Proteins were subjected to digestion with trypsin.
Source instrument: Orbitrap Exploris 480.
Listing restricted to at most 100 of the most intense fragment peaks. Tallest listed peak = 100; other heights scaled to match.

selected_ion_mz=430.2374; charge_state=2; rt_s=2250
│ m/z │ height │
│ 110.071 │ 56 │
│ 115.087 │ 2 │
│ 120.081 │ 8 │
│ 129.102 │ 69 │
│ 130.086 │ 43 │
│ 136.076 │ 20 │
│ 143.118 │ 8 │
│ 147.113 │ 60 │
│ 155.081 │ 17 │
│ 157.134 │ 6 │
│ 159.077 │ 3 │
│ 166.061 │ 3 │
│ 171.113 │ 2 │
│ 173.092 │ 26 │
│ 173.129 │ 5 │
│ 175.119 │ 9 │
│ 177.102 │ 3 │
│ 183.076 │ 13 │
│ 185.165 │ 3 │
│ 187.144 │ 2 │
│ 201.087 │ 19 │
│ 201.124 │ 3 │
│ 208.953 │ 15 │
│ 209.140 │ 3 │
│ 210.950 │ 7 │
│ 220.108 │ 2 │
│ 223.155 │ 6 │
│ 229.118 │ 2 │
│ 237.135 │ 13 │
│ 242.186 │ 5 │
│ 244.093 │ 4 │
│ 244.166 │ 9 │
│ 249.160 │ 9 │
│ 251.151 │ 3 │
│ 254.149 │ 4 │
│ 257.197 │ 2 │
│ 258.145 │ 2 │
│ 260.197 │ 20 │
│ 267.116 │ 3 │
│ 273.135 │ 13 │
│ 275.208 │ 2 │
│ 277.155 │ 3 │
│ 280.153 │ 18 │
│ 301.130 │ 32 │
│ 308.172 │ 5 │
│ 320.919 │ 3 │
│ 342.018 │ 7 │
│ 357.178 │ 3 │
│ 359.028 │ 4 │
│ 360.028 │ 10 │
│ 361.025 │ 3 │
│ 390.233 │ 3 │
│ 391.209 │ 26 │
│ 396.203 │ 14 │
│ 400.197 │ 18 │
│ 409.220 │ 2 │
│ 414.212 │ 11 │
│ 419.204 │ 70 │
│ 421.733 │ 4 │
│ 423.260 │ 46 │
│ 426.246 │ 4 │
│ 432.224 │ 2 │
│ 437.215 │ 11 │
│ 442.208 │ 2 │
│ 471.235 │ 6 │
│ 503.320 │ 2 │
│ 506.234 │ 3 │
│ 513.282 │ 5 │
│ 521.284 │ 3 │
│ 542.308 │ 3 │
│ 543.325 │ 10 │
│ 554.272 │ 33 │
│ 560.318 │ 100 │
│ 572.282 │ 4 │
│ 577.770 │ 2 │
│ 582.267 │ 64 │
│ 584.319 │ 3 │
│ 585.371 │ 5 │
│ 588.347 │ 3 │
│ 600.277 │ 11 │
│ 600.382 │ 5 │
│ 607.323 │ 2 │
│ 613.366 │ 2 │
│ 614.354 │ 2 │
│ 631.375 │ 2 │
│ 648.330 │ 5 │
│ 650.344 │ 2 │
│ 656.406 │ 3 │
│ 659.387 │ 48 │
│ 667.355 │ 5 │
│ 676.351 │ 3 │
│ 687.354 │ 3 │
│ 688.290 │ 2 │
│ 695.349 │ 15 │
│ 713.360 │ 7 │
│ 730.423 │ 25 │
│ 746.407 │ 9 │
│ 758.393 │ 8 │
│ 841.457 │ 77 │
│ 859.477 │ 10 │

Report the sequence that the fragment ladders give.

Neutral mass 858.460 Da (precursor m/z 430.2374, 2+).

Reading the y ions from the C-terminus, with water plus a proton (19.018) as the start:
y1 147.113: +128.095 = K
y2 260.197: +113.084 = L/I
y3 423.260: +163.063 = Y
y4 560.318: +137.058 = H
y5 659.387: +99.069 = V
y6 730.423: +71.036 = A
What remains between the final y ion and the whole peptide (MH+)? 129.04 = E

b ions: N-terminus first, starting mass one proton (1.007):
b2 201.087: +200.080 = a gap that could be A + E
b4 437.215: +236.128 = a gap that could be H + V
b5 600.277: +163.062 = Y
b6 713.360: +113.083 = L/I
Last b ion to MH+ minus water: 128.10 = K

Spectrum assigned to EAVHYLK (calc. 858.460 Da). Telling L from I takes more than these masses.

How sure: very high, 99%
Assigned peaks:
147.113: y1
260.197: y2
423.260: y3
560.318: y4
659.387: y5
730.423: y6
201.087: b2
437.215: b4
600.277: b5
713.360: b6
129.102: y1-H2O
130.086: y1-NH3
242.186: y2-H2O
542.308: y4-H2O
183.076: b2-H2O
419.204: b4-H2O
582.267: b5-H2O
695.349: b6-H2O
173.092: a2
409.220: a4
572.282: a5
143.118: internal AV-CO
171.113: internal AV
209.140: internal VH-CO
237.135: internal VH
249.160: internal YL-CO
273.135: internal HY-CO
277.155: internal YL
301.130: internal HY
308.172: internal AVH
400.197: internal VHY
414.212: internal HYL
471.235: internal AVHY
513.282: internal VHYL
110.071: imm H
136.076: imm Y